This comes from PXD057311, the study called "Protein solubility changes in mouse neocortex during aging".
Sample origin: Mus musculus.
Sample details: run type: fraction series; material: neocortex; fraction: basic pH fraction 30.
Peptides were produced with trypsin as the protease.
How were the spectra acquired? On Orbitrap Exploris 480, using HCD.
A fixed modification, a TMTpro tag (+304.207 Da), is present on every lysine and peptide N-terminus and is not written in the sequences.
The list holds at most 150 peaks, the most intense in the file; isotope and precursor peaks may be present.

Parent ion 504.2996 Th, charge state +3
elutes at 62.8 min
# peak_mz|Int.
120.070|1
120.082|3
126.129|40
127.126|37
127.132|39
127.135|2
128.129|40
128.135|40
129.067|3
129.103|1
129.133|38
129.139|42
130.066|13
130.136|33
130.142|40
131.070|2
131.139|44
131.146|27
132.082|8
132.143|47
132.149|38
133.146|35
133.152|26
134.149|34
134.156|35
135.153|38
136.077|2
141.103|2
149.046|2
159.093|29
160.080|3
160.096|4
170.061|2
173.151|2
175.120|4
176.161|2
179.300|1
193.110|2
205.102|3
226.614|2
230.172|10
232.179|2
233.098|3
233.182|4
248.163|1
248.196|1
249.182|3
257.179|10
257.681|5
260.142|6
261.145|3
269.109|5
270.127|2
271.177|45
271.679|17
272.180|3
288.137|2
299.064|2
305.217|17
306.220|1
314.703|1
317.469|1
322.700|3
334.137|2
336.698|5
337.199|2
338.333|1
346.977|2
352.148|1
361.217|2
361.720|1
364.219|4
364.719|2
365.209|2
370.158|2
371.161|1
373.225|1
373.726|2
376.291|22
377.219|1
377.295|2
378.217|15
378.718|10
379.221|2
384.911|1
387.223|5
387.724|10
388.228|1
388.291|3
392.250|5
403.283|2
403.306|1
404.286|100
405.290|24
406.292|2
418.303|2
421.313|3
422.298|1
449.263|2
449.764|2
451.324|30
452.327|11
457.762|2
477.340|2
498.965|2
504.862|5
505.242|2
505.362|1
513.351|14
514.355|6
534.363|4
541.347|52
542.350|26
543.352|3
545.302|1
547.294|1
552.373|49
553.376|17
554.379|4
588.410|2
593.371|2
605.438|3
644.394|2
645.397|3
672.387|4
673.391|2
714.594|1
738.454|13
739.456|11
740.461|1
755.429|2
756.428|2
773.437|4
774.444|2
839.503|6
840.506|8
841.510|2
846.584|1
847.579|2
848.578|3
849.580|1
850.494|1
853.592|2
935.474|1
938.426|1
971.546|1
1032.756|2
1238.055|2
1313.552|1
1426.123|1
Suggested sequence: VHMTWTK
Probability: 99%
Other contenders: nothing close
Mods: only the fixed ones; Molecular formula: C57[13C]14H113N13[15N]4O16S; Monoisotopic mass: 1509.8623 Da; Share of listed intensity explained: 86%; Bond coverage: 6 of 6; Measured neutral mass: 1509.877 Da; Order not shown by the fragments: none
Fragment matches:
126.129: reporter ion
127.126: reporter ion
127.132: reporter ion
127.135: reporter ion
128.129: reporter ion
128.135: reporter ion
129.133: reporter ion
129.139: reporter ion
130.136: reporter ion
130.142: reporter ion
131.139: reporter ion
131.146: reporter ion
132.143: reporter ion
132.149: reporter ion
133.146: reporter ion
133.152: reporter ion
134.149: reporter ion
134.156: reporter ion
135.153: reporter ion
159.093: imm(W)
160.096: imm(W) M+1
205.102: internal MT-CO
233.098: internal MT
260.142: internal TW-CO
269.109: internal HM
270.127: internal TW-H2O
271.177: b2++
271.679: b2++ M+1
272.180: b2++ M+2
288.137: internal TW
305.217: intact tag
306.220: intact tag M+1
336.698: b3++
337.199: b3++ M+1
352.148: internal HMT-H2O
361.217: y3-NH3++
370.158: internal HMT
376.291: a1+
377.295: a1+ M+1
378.217: b4-H2O++
378.718: b4-H2O++ M+1
379.221: b4-H2O++ M+2
387.223: b4++
404.286: b1+
405.290: b1+ M+1
406.292: b1+ M+2
451.324: y1+
452.327: y1+ M+1
513.351: a2+
514.355: a2+ M+1
534.363: y2-H2O+
541.347: b2+
542.350: b2+ M+1
543.352: b2+ M+2
545.302: y6-H2O++
552.373: y2+
553.376: y2+ M+1
554.379: y2+ M+2
644.394: a3+
672.387: b3+
673.391: b3+ M+1
738.454: y3+
739.456: y3+ M+1
740.461: y3+ M+2
755.429: b4-H2O+
756.428: b4-H2O+ M+1
773.437: b4+
774.444: b4+ M+1
839.503: y4+